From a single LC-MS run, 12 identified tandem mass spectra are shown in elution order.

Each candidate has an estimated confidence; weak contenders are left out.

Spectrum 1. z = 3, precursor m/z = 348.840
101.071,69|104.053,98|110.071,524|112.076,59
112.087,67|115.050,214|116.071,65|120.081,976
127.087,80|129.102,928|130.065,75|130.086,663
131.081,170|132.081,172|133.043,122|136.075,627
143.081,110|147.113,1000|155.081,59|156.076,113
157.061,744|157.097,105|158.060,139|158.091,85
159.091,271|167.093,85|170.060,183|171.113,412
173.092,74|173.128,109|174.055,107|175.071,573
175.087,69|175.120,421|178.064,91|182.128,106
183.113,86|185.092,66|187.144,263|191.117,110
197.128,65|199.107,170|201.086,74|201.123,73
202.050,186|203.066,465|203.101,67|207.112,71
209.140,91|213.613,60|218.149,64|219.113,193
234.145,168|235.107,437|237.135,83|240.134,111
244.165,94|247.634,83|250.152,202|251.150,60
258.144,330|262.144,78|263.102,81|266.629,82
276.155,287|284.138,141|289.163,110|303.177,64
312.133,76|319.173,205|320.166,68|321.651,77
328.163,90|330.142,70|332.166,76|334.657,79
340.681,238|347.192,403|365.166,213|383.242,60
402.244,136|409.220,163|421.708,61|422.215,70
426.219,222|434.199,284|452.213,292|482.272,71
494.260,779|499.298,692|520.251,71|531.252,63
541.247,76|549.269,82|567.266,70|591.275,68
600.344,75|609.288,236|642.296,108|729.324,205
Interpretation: TTLSTDHNR
Confidence: probable
Also possible: none
Elemental formula: C41H69N15O17
Calculated mass: 1043.4996 Da
Matched peaks: imm(H) at 110.071 | y1 at 175.120 | y3 at 426.219 | y6²⁺ at 365.166 | y6 at 729.324 | y2 at 289.163 | y5 at 642.296 | y1-NH3 at 158.091 | y5²⁺ at 321.651 | y4 at 541.247 | imm(R-NH3) at 112.087 | b2 at 203.101 | b2-H2O at 185.092 | y7²⁺ at 421.708 | y3²⁺ at 213.613

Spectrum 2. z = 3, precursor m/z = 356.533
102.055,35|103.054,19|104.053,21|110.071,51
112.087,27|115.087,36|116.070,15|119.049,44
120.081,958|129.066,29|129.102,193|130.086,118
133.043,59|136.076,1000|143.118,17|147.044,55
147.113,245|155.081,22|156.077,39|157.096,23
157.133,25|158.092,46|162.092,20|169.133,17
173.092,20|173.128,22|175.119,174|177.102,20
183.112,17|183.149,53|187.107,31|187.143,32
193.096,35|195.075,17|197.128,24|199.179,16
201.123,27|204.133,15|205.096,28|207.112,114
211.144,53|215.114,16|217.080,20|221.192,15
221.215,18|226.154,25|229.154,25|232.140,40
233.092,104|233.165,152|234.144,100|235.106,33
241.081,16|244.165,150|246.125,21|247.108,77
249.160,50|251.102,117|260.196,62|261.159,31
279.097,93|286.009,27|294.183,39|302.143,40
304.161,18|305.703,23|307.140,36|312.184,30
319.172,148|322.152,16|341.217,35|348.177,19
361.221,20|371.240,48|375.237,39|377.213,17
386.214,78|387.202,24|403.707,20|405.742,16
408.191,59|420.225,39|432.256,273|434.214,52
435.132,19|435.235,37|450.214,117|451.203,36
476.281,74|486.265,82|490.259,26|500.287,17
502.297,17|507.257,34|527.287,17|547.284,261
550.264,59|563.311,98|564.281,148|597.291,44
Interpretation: QEAEIRPPK
Confidence: probable
Also possible: none
Elemental formula: C46H78N14O15
Calculated mass: 1066.5771 Da
Matched peaks: y1 at 147.113 | y1-H2O at 129.102 | y2 at 244.165 | y1-NH3 at 130.086 | y4²⁺ at 249.160 | imm(E) at 102.055 | y3 at 341.217 | imm(R-NH3) at 112.087 | y2-H2O at 226.154 | y5²⁺ at 305.703 | b7-H2O²⁺ at 403.707 | y6-H2O²⁺ at 361.221 | b2-NH3 at 241.081 | y7²⁺ at 405.742

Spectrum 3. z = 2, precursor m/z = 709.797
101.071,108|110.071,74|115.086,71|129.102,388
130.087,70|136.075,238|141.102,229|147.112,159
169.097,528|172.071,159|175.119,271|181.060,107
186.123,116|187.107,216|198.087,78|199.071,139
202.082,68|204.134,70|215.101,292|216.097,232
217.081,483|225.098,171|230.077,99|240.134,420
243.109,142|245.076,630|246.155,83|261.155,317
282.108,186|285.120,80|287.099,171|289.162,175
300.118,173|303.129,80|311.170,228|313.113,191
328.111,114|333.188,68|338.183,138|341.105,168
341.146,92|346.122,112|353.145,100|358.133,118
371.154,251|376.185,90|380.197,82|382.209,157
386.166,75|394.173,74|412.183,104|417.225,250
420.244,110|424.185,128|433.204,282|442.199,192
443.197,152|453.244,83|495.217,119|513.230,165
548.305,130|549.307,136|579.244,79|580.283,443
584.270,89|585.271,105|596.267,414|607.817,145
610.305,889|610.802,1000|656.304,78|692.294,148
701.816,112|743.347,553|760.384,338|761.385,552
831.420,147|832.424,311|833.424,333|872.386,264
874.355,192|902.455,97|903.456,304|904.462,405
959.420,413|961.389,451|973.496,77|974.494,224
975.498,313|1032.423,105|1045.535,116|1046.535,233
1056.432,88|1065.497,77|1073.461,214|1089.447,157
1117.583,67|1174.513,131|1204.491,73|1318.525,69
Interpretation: DETNSEYYQNR
Confidence: secure
Also possible: none
Elemental formula: C58H83N17O25
Calculated mass: 1417.5746 Da
Matched peaks: b2 at 245.076 | y5 at 743.347 | a2 at 217.081 | y4 at 580.283 | y7 at 959.420 | y1 at 175.119 | y6 at 872.386 | y3 at 417.225 | imm(Y) at 136.075 | y8 at 1073.461 | y2 at 289.162 | y9 at 1174.513 | b3-H2O at 328.111 | b3 at 346.122 | imm(Q) at 101.071 | y8-NH3 at 1056.432 | internal TNS-H2O at 285.120 | internal TNS at 303.129 | y9-NH3²⁺ at 579.244

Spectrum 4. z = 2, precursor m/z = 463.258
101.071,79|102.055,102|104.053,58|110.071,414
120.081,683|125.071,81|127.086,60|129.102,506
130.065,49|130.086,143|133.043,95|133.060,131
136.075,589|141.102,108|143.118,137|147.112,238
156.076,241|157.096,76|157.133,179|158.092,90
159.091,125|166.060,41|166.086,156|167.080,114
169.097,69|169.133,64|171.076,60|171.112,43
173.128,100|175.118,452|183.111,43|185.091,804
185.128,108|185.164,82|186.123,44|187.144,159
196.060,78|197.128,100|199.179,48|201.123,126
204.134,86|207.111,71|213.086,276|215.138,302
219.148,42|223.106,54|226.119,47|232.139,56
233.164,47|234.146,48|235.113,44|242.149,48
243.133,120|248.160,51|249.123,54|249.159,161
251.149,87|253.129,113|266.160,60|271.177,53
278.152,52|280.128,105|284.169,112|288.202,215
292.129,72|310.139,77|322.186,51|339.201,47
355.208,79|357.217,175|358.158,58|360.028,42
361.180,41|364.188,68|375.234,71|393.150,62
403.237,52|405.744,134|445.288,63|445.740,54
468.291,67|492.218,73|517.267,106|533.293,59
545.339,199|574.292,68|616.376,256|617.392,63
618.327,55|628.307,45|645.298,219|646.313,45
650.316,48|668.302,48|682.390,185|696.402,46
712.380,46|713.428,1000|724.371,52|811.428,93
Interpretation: DPPAGISIR
Confidence: secure
Also possible: none
Elemental formula: C40H68N12O13
Calculated mass: 924.5029 Da
Matched peaks: y7 at 713.428 | a2 at 185.091 | y1 at 175.118 | b2 at 213.086 | y6 at 616.376 | y2 at 288.202 | y5 at 545.339 | y7²⁺ at 357.217 | y8²⁺ at 405.744 | y1-NH3 at 158.092 | b3 at 310.139 | b3-H2O at 292.129 | y3 at 375.234 | y2-NH3 at 271.177 | internal AGI at 242.149 | internal PAGI at 339.201 | internal PAG at 226.119 | y7-NH3 at 696.402

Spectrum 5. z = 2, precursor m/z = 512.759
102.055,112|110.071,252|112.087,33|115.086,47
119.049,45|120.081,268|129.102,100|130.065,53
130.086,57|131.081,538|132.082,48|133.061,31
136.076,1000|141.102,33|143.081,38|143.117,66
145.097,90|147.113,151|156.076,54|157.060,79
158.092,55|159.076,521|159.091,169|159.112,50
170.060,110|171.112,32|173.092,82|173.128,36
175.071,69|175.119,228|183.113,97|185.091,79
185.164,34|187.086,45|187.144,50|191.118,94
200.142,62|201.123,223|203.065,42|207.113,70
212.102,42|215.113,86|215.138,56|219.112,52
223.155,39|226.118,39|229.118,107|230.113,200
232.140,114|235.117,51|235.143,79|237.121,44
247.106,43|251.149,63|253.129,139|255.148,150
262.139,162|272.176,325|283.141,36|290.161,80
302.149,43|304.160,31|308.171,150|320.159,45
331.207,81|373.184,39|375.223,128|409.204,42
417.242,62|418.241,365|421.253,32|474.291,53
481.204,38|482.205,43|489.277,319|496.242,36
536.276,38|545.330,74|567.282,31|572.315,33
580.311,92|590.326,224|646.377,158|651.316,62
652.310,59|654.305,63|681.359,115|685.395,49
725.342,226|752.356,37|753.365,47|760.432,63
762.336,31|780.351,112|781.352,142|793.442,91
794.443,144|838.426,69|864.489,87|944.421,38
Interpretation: WIASASFDK
Confidence: probable
Also possible: none
Elemental formula: C48H69N11O14
Calculated mass: 1023.5025 Da
Matched peaks: a2 at 272.176 | imm(F) at 120.081 | y7 at 725.342 | imm(W) at 159.091 | y2 at 262.139 | y1 at 147.113 | y1-H2O at 129.102 | y8 at 838.426 | y6 at 654.305 | y1-NH3 at 130.086 | y3 at 409.204 | y4 at 496.242 | y5 at 567.282
Likely co-fragmented peptide: GLHLDDEYTASVGR/3 at m/z 511.58, with b2 at 171.112 | y1 at 175.119 | y2 at 232.140 | b3 at 308.171 | y3 at 331.207 | y4 at 418.241 | b4 at 421.253 | y5 at 489.277 | y6 at 590.326 | b7 at 780.351

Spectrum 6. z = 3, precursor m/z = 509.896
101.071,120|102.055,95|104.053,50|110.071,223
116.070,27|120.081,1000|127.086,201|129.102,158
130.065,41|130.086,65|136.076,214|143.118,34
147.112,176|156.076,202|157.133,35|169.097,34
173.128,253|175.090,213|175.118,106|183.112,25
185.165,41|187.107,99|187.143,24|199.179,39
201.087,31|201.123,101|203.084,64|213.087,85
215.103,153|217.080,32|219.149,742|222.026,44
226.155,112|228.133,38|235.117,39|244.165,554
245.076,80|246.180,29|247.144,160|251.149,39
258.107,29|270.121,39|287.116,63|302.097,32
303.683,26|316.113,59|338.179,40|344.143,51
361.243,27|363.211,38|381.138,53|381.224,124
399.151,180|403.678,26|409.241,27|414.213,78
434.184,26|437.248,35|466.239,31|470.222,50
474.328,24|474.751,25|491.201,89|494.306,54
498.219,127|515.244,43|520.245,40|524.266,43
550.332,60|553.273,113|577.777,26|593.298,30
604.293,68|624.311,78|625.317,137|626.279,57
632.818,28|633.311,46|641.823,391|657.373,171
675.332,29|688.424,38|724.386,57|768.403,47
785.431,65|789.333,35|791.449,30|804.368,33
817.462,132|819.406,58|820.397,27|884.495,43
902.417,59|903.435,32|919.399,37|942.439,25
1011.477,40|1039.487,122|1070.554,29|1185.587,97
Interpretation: SIQEMADEASQYR
Confidence: probable
Also possible: none
Elemental formula: C62H98N18O25S
Calculated mass: 1526.6671 Da
From protein: Bifunctional bis(5'-adenosyl)-triphosphatase/adenylylsulfatase FHIT (FHIT, F4KEV7)
Matched peaks: a2 at 173.128 | imm(Y) at 136.076 | imm(Q) at 101.071 | y4 at 553.273 | y1 at 175.118 | b2 at 201.123 | imm(E) at 102.055 | y5 at 624.311 | imm(M) at 104.053 | y2 at 338.179 | y3 at 466.239 | b2-H2O at 183.112

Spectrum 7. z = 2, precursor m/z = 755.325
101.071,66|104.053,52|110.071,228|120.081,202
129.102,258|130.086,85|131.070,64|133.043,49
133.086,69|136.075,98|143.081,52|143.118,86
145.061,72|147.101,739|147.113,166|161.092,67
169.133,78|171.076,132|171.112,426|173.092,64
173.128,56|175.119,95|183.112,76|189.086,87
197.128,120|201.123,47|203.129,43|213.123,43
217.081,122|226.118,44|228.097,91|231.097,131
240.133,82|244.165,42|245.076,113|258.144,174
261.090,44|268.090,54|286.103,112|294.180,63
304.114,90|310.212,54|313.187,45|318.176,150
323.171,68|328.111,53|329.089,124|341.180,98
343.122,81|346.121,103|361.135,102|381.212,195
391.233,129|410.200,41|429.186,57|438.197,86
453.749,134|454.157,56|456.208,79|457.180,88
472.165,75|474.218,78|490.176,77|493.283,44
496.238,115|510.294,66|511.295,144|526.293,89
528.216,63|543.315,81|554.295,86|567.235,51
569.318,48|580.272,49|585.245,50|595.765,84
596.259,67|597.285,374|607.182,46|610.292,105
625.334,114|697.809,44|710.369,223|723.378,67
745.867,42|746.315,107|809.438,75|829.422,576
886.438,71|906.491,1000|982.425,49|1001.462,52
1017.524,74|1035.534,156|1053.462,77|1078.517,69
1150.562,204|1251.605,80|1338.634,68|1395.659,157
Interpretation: DGFHAC(cam)ELFDGNK
Confidence: probable
Also possible: none
Elemental formula: C65H92N18O22S
Calculated mass: 1508.6354 Da
Matched peaks: y1-H2O at 129.102 | imm(H) at 110.071 | imm(F) at 120.081 | y1 at 147.113 | y3 at 318.176 | precursor-H2O²⁺ at 746.315 | b4 at 457.180 | y1-NH3 at 130.086 | y10²⁺ at 595.765 | y9 at 1053.462 | a2 at 145.061 | b5 at 528.216 | a4 at 429.186 | imm(C(cam)) at 133.043 | y5 at 580.272 | y8 at 982.425 | y12²⁺ at 697.809
Likely co-fragmented peptide: IGSTDEPVITDSFK/2 at m/z 754.88, with b2 at 171.112 | b3 at 258.144 | y2 at 294.180 | y3 at 381.212 | b5 at 474.218 | y4 at 496.238 | y5 at 597.285 | y6 at 710.369 | y7 at 809.438 | y8 at 906.491 | y9 at 1035.534 | y10 at 1150.562 | y11 at 1251.605 | y12 at 1338.634 | y13 at 1395.659

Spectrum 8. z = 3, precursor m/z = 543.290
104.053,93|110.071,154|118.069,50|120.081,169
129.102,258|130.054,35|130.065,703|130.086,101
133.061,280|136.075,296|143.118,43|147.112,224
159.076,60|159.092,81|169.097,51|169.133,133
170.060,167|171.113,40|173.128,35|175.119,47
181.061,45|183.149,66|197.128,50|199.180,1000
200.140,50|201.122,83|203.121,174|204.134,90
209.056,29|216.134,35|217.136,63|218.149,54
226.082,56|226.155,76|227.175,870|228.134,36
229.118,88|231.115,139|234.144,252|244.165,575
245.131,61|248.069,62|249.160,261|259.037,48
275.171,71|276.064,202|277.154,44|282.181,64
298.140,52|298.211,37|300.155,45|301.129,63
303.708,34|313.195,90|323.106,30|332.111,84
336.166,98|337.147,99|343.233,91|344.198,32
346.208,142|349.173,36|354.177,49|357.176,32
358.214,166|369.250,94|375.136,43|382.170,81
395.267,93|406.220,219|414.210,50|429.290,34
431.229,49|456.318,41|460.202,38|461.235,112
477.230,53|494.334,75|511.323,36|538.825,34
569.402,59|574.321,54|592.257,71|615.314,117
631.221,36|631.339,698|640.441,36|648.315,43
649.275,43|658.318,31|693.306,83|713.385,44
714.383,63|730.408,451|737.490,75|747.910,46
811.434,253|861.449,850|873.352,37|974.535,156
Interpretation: DC(cam)IYHTTPALIVPK
Confidence: secure
Also possible: none
Elemental formula: C74H118N18O21S
Calculated mass: 1626.8440 Da
Matched peaks: y2 at 244.165 | imm(Y) at 136.075 | y1-H2O at 129.102 | y1 at 147.112 | b2 at 276.064 | imm(H) at 110.071 | y1-NH3 at 130.086 | y7²⁺ at 369.250 | y3 at 343.233 | y2-H2O at 226.155 | y7 at 737.490 | a2 at 248.069 | y5 at 569.402 | y13-H2O²⁺ at 747.910 | y4 at 456.318 | b7-H2O at 873.352 | y6 at 640.441 | y10²⁺ at 538.825

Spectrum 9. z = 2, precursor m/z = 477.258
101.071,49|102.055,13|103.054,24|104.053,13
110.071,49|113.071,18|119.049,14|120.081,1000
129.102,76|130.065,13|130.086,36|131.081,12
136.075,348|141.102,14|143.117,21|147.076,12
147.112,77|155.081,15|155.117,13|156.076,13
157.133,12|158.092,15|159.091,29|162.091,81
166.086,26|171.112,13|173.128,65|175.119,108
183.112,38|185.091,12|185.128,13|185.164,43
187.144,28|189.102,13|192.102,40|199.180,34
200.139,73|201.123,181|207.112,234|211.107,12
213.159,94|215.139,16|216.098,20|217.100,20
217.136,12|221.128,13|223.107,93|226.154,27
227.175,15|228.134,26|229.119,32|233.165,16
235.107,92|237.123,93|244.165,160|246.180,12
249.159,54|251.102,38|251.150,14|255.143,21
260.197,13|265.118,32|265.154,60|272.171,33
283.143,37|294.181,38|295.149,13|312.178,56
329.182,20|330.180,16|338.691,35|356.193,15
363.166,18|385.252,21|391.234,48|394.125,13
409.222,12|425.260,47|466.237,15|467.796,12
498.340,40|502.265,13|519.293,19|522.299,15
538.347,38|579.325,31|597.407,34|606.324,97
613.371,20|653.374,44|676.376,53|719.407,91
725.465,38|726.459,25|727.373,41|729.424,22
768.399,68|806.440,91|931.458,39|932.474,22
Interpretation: FSLSQFPK
Confidence: secure
Also possible: none
Elemental formula: C46H68N10O12
Calculated mass: 952.5018 Da
Matched peaks: imm(F) at 120.081 | a2 at 207.112 | y2 at 244.165 | y5 at 606.324 | b2 at 235.107 | y7 at 806.440 | y6 at 719.407 | y1 at 147.112 | y1-H2O at 129.102 | imm(Q) at 101.071 | y3 at 391.234 | y1-NH3 at 130.086 | y2-H2O at 226.154 | internal LSQ at 329.182 | y4 at 519.293 | internal SQF at 363.166 | b3-H2O at 330.180 | y5-NH3²⁺ at 295.149 | y4-NH3 at 502.265
Likely co-fragmented peptide: FSYTYDDLIHR/3 at m/z 477.23, with y1 at 175.119 | y2 at 312.178 | y3 at 425.260 | y4 at 538.347 | y5 at 653.374 | y6 at 768.399 | y7 at 931.458

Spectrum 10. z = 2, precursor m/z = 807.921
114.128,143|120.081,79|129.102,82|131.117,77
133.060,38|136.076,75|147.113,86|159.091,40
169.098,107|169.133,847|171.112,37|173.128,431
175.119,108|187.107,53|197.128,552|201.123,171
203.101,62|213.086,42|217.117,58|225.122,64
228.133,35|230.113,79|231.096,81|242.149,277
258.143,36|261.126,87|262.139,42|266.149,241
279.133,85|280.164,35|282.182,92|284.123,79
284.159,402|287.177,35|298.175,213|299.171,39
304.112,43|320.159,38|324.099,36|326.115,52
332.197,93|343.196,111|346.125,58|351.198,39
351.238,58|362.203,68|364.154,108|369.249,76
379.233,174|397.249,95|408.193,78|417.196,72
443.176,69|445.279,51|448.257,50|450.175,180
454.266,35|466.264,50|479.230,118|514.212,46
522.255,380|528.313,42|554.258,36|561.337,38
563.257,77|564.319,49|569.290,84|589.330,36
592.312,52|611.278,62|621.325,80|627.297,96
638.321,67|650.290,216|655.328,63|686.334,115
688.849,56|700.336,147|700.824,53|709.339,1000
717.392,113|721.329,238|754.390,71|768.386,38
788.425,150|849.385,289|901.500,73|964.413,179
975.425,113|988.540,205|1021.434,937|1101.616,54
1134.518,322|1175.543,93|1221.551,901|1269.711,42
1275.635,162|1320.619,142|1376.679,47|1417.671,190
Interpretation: TEDPALSIAGAVQSQK
Confidence: probable
Also possible: none
Elemental formula: C68H115N19O26
Calculated mass: 1613.8261 Da
Matched peaks: y10 at 988.540 | y8 at 788.425 | y7 at 717.392 | b6 at 627.297 | y1 at 147.113 | y1-H2O at 129.102 | b2 at 231.096 | y9 at 901.500 | b4 at 443.176 | y3 at 362.203 | a2 at 203.101 | b3 at 346.125 | y11 at 1101.616 | b5 at 514.212 | b2-H2O at 213.086 | y13 at 1269.711 | y2-NH3 at 258.143 | y5 at 589.330

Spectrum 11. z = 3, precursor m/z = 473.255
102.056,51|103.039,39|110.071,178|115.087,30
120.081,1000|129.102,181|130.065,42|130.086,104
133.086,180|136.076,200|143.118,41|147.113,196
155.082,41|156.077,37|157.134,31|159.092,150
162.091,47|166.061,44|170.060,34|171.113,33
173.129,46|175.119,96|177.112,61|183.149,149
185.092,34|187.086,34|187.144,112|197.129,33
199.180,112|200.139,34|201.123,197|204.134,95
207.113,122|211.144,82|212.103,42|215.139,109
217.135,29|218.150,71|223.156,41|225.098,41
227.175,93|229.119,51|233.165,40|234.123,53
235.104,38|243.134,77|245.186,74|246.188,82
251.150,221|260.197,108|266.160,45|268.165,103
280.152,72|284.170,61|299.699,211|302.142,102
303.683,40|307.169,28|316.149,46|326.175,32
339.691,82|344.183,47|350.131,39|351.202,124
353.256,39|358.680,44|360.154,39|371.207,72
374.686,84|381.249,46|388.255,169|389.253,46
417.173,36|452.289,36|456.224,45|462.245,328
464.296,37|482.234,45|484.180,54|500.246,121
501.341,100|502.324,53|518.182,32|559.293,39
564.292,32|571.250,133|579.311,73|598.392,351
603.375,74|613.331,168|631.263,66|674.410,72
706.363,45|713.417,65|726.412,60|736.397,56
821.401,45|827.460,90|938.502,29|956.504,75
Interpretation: YC(cam)HGLLATLELK
Confidence: probable
Also possible: none
Elemental formula: C64H104N16O18S
Calculated mass: 1416.7435 Da
Matched peaks: imm(Y) at 136.076 | y1 at 147.113 | y1-H2O at 129.102 | imm(H) at 110.071 | y2 at 260.197 | y1-NH3 at 130.086 | y5 at 603.375 | y6 at 674.410 | b5 at 631.263 | y4 at 502.324 | imm(E) at 102.056 | b4 at 518.182
Likely co-fragmented peptide: FSDIETLIESHK/3 at m/z 473.58, with y2 at 284.170 | y3 at 371.207 | y4 at 500.246 | y5 at 613.331 | y6 at 726.412 | y7 at 827.460 | y8 at 956.504

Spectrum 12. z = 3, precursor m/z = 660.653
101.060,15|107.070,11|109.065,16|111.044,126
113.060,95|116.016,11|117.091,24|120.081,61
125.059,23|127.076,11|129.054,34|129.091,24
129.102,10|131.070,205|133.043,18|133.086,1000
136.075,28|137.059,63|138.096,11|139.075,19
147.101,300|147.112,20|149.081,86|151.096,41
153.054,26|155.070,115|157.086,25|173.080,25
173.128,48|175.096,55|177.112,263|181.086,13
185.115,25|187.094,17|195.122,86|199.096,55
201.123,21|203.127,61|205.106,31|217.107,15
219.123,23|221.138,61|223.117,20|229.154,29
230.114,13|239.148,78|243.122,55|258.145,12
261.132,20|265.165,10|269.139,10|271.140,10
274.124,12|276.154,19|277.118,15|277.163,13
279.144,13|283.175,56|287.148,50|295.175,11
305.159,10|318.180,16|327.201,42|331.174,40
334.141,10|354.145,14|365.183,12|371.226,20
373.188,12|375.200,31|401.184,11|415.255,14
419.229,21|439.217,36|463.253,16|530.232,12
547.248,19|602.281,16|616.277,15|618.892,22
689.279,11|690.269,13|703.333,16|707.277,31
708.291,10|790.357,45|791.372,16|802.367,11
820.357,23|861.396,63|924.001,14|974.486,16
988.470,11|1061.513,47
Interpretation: QAAFEC(cam)LVSIASTYYEK
Confidence: probable
Also possible: none
Elemental formula: C89H134N20O29S
Calculated mass: 1978.9346 Da
From protein: Importin subunit beta-1 (KPNB1, Q9FJD4)
Matched peaks: y7 at 861.396 | imm(F) at 120.081 | y9 at 1061.513 | y6 at 790.357 | y3 at 439.217 | b6 at 707.277 | imm(Y) at 136.075 | b7 at 820.357 | y1 at 147.112 | y2 at 276.154 | b5 at 547.248 | imm(C(cam)) at 133.043 | y4 at 602.281 | y5 at 703.333 | y8 at 974.486 | y2-H2O at 258.145 | b4-NH3 at 401.184 | b3 at 271.140 | y1-H2O at 129.102

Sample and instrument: Sample source (organism): Arabidopsis thaliana. Proteins were proteolysed with trypsin. MS2 spectra: HCD, acquired on LTQ.